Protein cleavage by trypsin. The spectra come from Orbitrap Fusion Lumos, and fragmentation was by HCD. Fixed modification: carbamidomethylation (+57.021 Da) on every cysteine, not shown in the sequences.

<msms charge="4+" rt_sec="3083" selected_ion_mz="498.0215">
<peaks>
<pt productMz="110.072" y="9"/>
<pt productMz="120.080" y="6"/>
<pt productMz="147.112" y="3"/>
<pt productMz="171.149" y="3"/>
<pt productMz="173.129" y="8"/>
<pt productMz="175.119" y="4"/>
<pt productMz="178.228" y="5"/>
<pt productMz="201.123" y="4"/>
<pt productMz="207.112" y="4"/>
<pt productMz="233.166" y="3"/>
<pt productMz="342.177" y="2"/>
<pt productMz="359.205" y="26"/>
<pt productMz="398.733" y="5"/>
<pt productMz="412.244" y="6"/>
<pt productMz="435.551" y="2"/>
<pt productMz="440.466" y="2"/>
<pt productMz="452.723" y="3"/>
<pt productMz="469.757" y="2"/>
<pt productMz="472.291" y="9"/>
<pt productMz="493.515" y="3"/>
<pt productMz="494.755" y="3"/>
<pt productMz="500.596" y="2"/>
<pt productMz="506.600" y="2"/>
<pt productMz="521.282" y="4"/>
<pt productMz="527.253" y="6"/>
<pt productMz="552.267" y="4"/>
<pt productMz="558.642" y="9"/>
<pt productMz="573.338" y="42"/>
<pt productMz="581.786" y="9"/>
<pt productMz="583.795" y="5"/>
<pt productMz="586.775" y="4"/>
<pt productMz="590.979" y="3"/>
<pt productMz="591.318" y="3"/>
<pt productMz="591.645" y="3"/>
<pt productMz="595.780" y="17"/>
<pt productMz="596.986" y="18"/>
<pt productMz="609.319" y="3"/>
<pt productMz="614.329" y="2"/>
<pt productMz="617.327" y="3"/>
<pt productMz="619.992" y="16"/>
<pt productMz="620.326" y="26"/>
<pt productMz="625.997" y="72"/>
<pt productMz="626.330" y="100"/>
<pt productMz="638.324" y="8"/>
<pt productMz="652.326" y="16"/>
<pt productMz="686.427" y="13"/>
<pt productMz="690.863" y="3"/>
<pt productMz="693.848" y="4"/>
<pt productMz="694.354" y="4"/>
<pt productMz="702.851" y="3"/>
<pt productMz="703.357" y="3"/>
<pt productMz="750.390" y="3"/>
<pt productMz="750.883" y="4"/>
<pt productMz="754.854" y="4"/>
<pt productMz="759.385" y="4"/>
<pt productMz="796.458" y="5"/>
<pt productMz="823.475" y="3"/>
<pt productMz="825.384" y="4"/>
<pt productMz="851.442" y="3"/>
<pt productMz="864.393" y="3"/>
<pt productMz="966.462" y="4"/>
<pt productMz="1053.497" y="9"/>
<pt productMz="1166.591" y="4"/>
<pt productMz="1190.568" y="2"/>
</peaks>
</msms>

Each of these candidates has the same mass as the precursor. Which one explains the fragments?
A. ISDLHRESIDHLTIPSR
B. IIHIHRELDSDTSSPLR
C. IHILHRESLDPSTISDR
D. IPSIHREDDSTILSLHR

The peptide is ISDLHRESIDHLTIPSR (A). Series b and y, matched ions: 18 for A, 6 for B, 5 for C and 3 for D.

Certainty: very high, 99%
Marked peaks:
m/z 110.072: Imm-H
m/z 173.129: a2
m/z 175.119: y1
m/z 201.123: b2
m/z 342.177: y3-17
m/z 359.205: y3
m/z 412.244: y7^2
m/z 469.757: y8^2
m/z 472.291: y4
m/z 493.515: prec-18^4
m/z 506.600: b13^3
m/z 558.642: y14^3
m/z 573.338: y5
m/z 583.795: b10^2
m/z 596.986: y15^3
m/z 625.997: y16^3
m/z 626.330: y16^3 13C
m/z 652.326: b11^2
m/z 686.427: y6
m/z 750.390: b13-18^2
m/z 750.883: b13-17^2
m/z 759.385: b13^2
m/z 823.475: y7
m/z 851.442: b7
m/z 1166.591: b10